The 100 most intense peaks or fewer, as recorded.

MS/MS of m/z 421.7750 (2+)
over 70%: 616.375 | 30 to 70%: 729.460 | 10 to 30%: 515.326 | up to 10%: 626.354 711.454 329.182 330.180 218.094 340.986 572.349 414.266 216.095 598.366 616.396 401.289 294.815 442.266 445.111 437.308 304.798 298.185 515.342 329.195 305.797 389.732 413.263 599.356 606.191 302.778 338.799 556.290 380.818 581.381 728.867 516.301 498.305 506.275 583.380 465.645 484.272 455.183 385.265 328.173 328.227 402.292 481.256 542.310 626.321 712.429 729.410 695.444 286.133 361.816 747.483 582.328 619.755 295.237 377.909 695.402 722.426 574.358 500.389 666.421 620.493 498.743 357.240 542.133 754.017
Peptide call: ILTNLLR [95%]
Modified residues: none
Elemental formula: C38H71N11O10
Intensity explained: 59%
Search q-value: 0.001
Protein match: histidine kinase (cenK, A0A0H3C509)
Residues: 376-382
Peak annotations:
401.289 → y3
515.326 → y4
616.375 → y5
729.460 → y6
328.227 → b3
442.266 → b4
498.305 → y4-NH3
598.366 → y5-H2O
599.356 → y5-NH3
711.454 → y6-H2O
712.429 → y6-NH3
413.263 → p-NH3²⁺
329.182 → int. LTN
402.292 → y3 iso1

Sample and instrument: Origin (species): Caulobacter vibrioides NA1000. Experimental condition: strain: NA1000; medium: PYE. Peptides were produced with trypsin as the protease. The measurements were made on timsTOF Pro.